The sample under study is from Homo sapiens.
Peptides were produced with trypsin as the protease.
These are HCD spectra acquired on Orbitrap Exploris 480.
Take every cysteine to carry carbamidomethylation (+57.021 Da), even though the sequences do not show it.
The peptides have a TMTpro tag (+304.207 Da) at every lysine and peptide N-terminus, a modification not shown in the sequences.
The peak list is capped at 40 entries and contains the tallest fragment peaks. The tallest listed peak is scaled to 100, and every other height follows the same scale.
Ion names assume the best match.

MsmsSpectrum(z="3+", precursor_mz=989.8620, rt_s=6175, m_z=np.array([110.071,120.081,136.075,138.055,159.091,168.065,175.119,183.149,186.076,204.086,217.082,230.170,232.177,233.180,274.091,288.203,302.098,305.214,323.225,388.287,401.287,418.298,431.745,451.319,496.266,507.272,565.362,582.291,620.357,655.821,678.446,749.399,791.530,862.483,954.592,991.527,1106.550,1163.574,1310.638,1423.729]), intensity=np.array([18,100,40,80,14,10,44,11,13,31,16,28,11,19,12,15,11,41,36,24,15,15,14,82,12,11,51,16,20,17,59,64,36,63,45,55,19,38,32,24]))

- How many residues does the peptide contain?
  21 amino acid residues.

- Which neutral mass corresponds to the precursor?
  The calculation (m/z − 1.00728) × 3 returns 2966.564 Da.

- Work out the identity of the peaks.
  451.32 is y(1) | 565.36 is y(2) | 678.45 is y(3) | 791.53 is y(4) | 954.59 is y(5) | 507.27 is b(2) | 620.36 is b(3) | 749.40 is b(4) | 862.48 is b(5) | 991.53 is b(6) | 1106.55 is b(7) | 1163.57 is b(8) | 1310.64 is b(9) | 1423.73 is b(10) | 217.08 is SE internal | 302.10 is EN[Deamidated]G internal | 120.08 is immonium F | 136.08 is immonium Y | 305.21 is whole tag

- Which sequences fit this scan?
  1. SDIEIEN[Deamidated]GFISESSSIYILNK (99%)

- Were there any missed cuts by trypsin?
  No missed cleavages.

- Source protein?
  Complement factor H-related protein 3 (CFHR3, Q02985), residues 149 to 169; the same sequence is also encoded elsewhere (other genes: 1).